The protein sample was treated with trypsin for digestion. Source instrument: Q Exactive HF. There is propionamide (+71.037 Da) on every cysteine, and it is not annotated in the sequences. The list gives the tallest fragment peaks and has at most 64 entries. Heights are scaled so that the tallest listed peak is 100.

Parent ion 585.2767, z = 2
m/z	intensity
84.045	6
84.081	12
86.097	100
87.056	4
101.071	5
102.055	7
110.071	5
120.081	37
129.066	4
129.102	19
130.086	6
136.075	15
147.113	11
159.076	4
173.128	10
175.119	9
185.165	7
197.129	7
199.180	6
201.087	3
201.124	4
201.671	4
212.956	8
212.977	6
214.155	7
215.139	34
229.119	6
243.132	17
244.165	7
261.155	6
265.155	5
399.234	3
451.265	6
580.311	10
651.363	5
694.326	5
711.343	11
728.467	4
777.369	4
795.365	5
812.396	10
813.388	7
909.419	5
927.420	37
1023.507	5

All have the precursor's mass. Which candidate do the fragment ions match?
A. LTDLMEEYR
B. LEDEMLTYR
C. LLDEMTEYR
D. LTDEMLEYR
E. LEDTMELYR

E.

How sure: 0.99
Ion assignments:
m/z 86.097: Imm-L/I
m/z 927.420: y7
m/z 215.139: a2
m/z 243.132: b2
m/z 136.075: Imm-Y
m/z 711.343: y5
m/z 580.311: y4
m/z 812.396: y6
m/z 175.119: y1
m/z 102.055: Imm-E
m/z 451.265: y3
m/z 84.045: Imm-E-H2O
m/z 795.365: y6-NH3
m/z 909.419: y7-H2O
m/z 694.326: y5-NH3